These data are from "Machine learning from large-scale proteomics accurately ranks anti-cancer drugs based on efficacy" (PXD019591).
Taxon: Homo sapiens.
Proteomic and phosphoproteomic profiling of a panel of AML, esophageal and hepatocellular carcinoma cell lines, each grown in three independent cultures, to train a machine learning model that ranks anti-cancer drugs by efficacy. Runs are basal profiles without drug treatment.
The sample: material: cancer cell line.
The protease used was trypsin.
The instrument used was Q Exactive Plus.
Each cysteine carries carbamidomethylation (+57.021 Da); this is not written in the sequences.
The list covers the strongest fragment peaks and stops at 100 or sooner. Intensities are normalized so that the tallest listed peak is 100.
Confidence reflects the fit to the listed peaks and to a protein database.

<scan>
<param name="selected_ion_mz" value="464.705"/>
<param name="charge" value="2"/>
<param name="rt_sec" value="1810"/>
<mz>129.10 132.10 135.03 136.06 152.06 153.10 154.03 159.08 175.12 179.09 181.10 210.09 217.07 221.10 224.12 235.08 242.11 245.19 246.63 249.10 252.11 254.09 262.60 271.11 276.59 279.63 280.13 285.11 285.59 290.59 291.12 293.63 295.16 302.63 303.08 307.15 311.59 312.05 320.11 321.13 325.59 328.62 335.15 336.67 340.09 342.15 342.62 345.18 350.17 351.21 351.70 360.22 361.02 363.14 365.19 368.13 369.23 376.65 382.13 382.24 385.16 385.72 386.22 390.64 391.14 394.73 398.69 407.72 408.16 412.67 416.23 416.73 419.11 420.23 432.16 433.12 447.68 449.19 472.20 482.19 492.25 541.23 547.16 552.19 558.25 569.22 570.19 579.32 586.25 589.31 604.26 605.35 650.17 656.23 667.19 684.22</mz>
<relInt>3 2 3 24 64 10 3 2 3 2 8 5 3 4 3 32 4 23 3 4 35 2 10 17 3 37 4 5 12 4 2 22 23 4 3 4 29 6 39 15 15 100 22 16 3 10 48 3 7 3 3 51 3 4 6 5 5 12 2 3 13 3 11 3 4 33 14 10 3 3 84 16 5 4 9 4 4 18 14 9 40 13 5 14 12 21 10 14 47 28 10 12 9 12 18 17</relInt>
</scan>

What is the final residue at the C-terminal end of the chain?
Leucine or isoleucine (L/I)

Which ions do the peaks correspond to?
132.10 → y1
245.19 → y2
382.24 → y3
252.11 → b2
419.11 → b3
547.16 → b4
684.22 → b5
342.62 → b5++
579.32 → y5-H3PO4
235.08 → b2-NH3
321.13 → b3-H3PO4
449.19 → b4-H3PO4
586.25 → b5-H3PO4
667.19 → b5-NH3
293.63 → b5-H3PO4++
350.17 → b6-H3PO4++
390.64 → b6-NH3++
224.12 → a2
656.23 → a5

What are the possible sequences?
NHS[+79.9663]QHIL (very strong, 98%)